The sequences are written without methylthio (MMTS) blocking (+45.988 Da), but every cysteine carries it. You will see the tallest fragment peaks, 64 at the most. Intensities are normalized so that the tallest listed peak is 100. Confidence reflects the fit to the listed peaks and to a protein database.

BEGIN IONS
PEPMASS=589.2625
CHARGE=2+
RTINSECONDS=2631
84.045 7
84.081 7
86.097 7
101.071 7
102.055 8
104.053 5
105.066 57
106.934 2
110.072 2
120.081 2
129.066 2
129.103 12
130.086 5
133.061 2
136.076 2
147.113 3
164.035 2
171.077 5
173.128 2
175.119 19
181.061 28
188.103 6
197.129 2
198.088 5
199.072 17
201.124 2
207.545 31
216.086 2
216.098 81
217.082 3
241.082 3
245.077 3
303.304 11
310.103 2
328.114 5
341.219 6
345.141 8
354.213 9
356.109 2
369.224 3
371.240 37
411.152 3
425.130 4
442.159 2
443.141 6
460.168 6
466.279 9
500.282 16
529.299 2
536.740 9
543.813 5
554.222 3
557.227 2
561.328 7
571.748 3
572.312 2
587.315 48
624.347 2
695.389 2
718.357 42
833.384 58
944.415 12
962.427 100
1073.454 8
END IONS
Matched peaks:
* 175.119 = y1
* 371.240 = y3
* 500.282 = y4
* 587.315 = y5
* 718.357 = y6
* 833.384 = y7
* 962.427 = y8
* 216.098 = b2
* 345.141 = b3
* 460.168 = b4
* 354.213 = y3-17
* 944.415 = y8-18
* 1073.454 = y9-17
* 536.740 = y9-18^2+
* 198.088 = b2-18
* 199.072 = b2-17
* 328.114 = b3-17
* 442.159 = b4-18
* 443.141 = b4-17
* 188.103 = a2
* 197.129 = PV internal
* 217.082 = SE internal
* 245.077 = ED internal
* 84.045 = immonium E-18
* 101.071 = immonium Q
* 102.055 = immonium E
* 104.053 = immonium M
Best candidate: SQEDMSEPVR
Match confidence: very high, 99%
Not ruled out: none
Mods: none | Molecular formula: C46H76N14O20S | Theoretical neutral mass: 1176.5081 Da | Error: +2.0 ppm | Intensity explained: 68% | Bonds covered: 7 of 9 | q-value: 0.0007 | Order not shown by the fragments: S1-Q2, P8-V9

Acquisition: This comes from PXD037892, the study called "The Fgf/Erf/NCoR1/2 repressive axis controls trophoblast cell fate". The sample analysed here came from Mus musculus. Recorded for this sample: strain: TSGFP trophoblast stem cell line; material: trophoblast stem cells; genotype: Tbl1x-3xFlag overexpression; treatment: PD0325901; dose: 3 µM; extract: anti-FLAG co-immunoprecipitation of nuclear extract, on-bead digest; method: Q Exactive HF. Cleavage enzyme: trypsin. Ion dissociation was performed by HCD.